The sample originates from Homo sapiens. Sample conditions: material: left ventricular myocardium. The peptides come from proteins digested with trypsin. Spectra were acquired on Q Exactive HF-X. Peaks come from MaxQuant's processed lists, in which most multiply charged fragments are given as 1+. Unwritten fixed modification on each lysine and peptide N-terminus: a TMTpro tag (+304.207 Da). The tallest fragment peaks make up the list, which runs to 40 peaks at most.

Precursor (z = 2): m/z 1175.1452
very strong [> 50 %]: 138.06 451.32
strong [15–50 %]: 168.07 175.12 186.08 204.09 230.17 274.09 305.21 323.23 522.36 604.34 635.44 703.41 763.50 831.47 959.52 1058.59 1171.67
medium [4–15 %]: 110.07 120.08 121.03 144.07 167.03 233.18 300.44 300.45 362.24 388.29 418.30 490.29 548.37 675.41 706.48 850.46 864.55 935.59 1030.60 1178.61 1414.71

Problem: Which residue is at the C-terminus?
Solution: Lysine, written K.

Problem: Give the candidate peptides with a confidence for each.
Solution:
  GQNVQQVIY(ph)ATGALAK (firm)

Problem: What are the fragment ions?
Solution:
451.32	y1 +K
522.36	y2 +A
635.44	y3 +L
706.48	y4 +A
763.50	y5 +G
864.55	y6 +T
935.59	y7 +A
1178.61	y8 +Y(ph)
362.24	b1 +G
490.29	b2 +Q
604.34	b3 +N
703.41	b4 +V
831.47	b5 +Q
959.52	b6 +Q
1058.59	b7 +V
1171.67	b8 +I
1414.71	b9 +Y(ph)
675.41	a4
1030.60	a7
305.21	cleaved tag

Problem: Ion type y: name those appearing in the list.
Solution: y1, y2, y3, y4, y5, y6, y7 and y8.

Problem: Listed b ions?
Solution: b1, b2, b3, b4, b5, b6, b7, b8 and b9.